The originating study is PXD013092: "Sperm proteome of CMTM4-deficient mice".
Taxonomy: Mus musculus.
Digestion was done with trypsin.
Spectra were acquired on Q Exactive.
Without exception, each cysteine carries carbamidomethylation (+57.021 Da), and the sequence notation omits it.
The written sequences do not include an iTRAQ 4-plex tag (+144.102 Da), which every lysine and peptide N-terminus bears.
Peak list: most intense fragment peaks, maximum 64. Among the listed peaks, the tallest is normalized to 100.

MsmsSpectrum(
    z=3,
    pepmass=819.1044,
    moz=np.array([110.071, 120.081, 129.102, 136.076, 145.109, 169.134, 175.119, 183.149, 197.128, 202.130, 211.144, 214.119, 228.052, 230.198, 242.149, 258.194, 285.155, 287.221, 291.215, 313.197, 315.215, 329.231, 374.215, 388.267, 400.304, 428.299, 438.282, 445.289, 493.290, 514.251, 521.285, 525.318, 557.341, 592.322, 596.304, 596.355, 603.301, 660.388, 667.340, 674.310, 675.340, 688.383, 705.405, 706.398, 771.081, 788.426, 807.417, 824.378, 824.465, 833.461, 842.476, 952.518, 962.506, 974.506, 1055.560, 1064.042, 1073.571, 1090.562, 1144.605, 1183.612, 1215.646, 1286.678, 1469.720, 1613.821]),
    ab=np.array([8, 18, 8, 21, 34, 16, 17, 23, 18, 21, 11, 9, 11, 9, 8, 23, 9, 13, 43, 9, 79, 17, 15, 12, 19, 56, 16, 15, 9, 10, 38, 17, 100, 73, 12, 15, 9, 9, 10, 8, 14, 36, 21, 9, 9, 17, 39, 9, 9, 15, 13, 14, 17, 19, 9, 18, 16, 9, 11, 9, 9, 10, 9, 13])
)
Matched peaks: Imm-F at 120.081 | intact tag at 145.109 | internal AAA at 214.119 | a1 at 230.198 | internal AAV at 242.149 | b1 at 258.194 | y1 at 291.215 | b2 at 329.231 | y2 at 438.282 | internal PITSD at 514.251 | y3 at 525.318 | y4 at 596.355 | y15 2+ at 807.417 | b7-H2O at 824.465 | b7 at 842.476 | y8 at 974.506 | y9-H2O at 1055.560 | y20 2+ at 1064.042 | y9 at 1073.571 | y21-H2O 2+ at 1090.562 | y10 at 1144.605 | y11 at 1215.646 | y12 at 1286.678 | y15 at 1613.821
Matches:
#1 LAPITSDPTEAAAVGAVEASFK + a sodium ion in place of a proton (+21.982 Da) (site open) (confidence 90%)